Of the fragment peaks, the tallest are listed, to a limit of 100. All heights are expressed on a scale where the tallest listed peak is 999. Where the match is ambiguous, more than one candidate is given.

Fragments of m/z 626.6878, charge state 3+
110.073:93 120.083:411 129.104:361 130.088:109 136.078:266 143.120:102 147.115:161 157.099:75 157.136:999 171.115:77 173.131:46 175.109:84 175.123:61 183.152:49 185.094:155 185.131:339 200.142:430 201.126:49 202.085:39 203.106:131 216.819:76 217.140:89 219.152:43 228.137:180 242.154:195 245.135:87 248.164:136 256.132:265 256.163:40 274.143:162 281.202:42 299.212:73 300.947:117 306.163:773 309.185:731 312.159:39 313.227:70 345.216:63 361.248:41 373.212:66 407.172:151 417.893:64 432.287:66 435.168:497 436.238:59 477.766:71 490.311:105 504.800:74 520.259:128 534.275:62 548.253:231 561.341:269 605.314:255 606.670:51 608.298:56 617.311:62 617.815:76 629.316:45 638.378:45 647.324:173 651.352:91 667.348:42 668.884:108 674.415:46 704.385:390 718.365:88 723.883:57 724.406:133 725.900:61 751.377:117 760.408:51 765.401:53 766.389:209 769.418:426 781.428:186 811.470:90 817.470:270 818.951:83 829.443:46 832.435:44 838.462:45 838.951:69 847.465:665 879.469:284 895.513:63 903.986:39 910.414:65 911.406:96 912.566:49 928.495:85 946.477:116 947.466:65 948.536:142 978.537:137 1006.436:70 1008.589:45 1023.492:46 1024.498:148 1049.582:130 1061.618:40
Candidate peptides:
* AIGVSNFQIHHLEALTK | 0.99
Modified residues: none | Monoisotopic mass: 1877.0159 Da | Precursor error: +13.6 ppm | Explained intensity: 35% | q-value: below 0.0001 | Protein match: Aldo/keto reductase (C122C_1713, A0A9Q3SY42) | Residues: 147-163 | Observed mass: 1877.042 Da | Order not fixed by the main ion series: A1-I2, F7-Q8
Fragment ions: 110.073 = H immonium | 120.083 = F immonium | 129.104 = y1-H2O | 130.088 = y1-NH3 | 147.115 = y1 | 157.136 = a2 | 185.131 = b2 | 242.154 = b3 | 248.164 = y2 | 361.248 = y3 | 432.287 = y4 | 561.341 = y5 | 668.884 = y11++ | 674.415 = y6 | 723.883 = b13++ | 725.900 = y12++ | 760.408 = y13-H2O++ | 769.418 = y13++ | 811.470 = y7 | 818.951 = y14++ | 838.462 = y15-H2O++ | 838.951 = y15-NH3++ | 847.465 = y15++ | 948.536 = y8 | 1049.582 = b10-H2O | 1061.618 = y9
Probably co-isolated: TTAVLDANFATK, 2+, precursor 626.34. Ions: 203.106 = b2 | 274.143 = b3 | 373.212 = b4 | 651.352 = y6 | 879.469 = y8 | 978.537 = y9

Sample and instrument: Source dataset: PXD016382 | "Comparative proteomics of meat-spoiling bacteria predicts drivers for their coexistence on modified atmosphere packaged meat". Conditions of this sample: material: bacterial cells; medium: meat simulation medium; time: exponential growth phase. Proteolytic enzyme: trypsin. Fragment spectra were generated by HCD and measured on Q Exactive HF-X.